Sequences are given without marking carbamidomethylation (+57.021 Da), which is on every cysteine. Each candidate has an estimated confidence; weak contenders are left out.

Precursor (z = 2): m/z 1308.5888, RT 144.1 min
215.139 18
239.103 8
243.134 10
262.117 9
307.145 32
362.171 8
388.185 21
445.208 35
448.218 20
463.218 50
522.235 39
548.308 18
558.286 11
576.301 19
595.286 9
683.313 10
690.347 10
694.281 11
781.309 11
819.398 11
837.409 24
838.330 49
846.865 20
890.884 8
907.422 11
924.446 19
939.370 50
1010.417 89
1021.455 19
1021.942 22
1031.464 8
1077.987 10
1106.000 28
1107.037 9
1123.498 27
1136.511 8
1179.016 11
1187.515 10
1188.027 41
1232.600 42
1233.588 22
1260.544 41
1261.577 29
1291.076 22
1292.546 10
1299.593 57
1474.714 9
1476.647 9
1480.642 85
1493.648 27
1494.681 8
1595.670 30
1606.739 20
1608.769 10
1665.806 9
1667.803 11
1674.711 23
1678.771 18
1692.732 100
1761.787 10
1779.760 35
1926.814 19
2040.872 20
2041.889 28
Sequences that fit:
1. EIYGINFSPN[Deamidated]GYHIATGSGDNTCK (prob. 0.99)
Formula: C113H166N30O40S
Precursor mass error: +1.2 ppm
Cleavages seen: 18 of 23
Protein: U4/U6 small nuclear ribonucleoprotein Prp4 (PRPF4, O43172)
Location: 409-432
Organism: Homo sapiens
Precursor neutral mass: 2615.163 Da
Peak identities:
215.139 18 a2
239.103 8 ?
243.134 10 b2
262.117 9 int(NF)
307.145 32 y2
362.171 8 ?
388.185 21 b3-H2O
445.208 35 b4-H2O
448.218 20 int(YGIN)
463.218 50 b4
522.235 39 y4
548.308 18 a5
558.286 11 b5-H2O
576.301 19 b5
595.286 9 ?
683.313 10 int(PN[Deamidated]GYHI)
690.347 10 b6
694.281 11 y6
781.309 11 y7
819.398 11 b7-H2O
837.409 24 b7
838.330 49 y8
846.865 20 y16++
890.884 8 ?
907.422 11 b8-NH3
924.446 19 b8
939.370 50 y9
1010.417 89 y10
1021.455 19 ?
1021.942 22 ?
1031.464 8 ?
1077.987 10 ?
1106.000 28 y21++
1107.037 9 ?
1123.498 27 y11
1136.511 8 b10
1179.016 11 y22-NH3++
1187.515 10 y22++
1188.027 41 ?
1232.600 42 ?
1233.588 22 ?
1260.544 41 y12
1261.577 29 ?
1291.076 22 ?
1292.546 10 ?
1299.593 57 prec-H2O++
1474.714 9 ?
1476.647 9 b13-NH3
1480.642 85 y14
1493.648 27 b13
1494.681 8 ?
1595.670 30 y15
1606.739 20 b14
1608.769 10 ?
1665.806 9 ?
1667.803 11 ?
1674.711 23 y16-H2O
1678.771 18 ?
1692.732 100 y16
1761.787 10 b16-NH3
1779.760 35 y17
1926.814 19 y18
2040.872 20 y19
2041.889 28 y19 isotope

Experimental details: Sampled organism(s): Homo sapiens. Recorded for this sample: strain: LoVo. The digestion used trypsin. Fragmentation by HCD.